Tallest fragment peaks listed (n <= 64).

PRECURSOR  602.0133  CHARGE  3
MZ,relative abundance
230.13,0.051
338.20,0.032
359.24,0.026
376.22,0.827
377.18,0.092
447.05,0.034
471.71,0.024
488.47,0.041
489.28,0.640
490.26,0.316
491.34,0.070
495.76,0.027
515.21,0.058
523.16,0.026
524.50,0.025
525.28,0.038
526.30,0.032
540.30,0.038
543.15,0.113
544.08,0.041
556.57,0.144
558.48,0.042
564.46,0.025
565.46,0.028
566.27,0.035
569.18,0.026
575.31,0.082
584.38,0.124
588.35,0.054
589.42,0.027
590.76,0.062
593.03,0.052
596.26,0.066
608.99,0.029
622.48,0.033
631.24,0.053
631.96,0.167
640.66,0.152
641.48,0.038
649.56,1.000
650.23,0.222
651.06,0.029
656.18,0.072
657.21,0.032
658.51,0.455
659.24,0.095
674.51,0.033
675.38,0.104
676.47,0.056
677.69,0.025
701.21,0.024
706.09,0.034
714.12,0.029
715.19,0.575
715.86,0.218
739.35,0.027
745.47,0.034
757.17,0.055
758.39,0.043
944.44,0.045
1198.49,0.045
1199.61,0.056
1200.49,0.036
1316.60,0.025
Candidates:
1) VDQSILTGESVSVIK(tmt) (almost certain, 99%)
Molecular formula: C76[13C]4H139N18[15N]O27 | Bond coverage: 7 of 14 | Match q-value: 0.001 | Measured neutral mass: 1803.018 Da | Residues the ladder does not order: V1-I5, T7-G8, E9-V11
Ions assigned: y4++ at 338.20 | y1-NH3+ at 359.24 | y1+ at 376.22 | y1+ M+1 at 377.18 | y2+ at 489.28 | y7++ at 495.76 | b5+ at 543.15 | b5+ M+1 at 544.08 | b11-H2O++ or b11-NH3++ at 556.57 | y9++ at 575.31 | y3+ at 588.35 | y3+ M+1 at 589.42 | y10++ at 631.24 | b13-H2O++ at 649.56 | b6+ at 656.18 | b6+ M+1 at 657.21 | b13++ at 658.51 | y4+ at 675.38 | y4+ M+1 at 676.47 | b14++ at 715.19 | b7-H2O+ at 739.35 | b12-H2O+ at 1198.49

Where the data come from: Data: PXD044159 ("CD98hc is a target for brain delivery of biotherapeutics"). The origin of the sample is Homo sapiens. Proteins were digested with trypsin. These are CID spectra acquired on Orbitrap Fusion. The fragment scans are low resolution (about ±0.5 m/z).